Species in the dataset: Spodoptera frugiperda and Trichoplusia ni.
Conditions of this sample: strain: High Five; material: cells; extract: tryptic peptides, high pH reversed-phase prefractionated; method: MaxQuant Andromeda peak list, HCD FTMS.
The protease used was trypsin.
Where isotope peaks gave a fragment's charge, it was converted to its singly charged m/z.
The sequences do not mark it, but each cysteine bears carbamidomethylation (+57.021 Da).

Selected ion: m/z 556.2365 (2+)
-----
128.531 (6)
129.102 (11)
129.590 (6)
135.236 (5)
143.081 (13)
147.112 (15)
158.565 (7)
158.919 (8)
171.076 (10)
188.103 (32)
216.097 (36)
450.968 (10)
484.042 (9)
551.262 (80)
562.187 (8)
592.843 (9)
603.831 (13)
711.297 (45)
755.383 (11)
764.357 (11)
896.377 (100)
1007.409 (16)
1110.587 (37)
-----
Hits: {"NTGQCPCFK": "confident"}
Modified residues: only the fixed ones
Molecular formula: C45H70N14O15S2
Monoisotopic mass: 1110.4587 Da
Error: -0.2 ppm
Cleavages seen: 4 of 8
Source protein: Laminin subunit beta-2 (LOC113508286, A0A7E5X3R8)
Ions assigned: 147.112 [y1] | 551.262 [y4] | 711.297 [y5] | 896.377 [y7] | 216.097 [b2] | 129.102 [y1-H2O] | 188.103 [a2]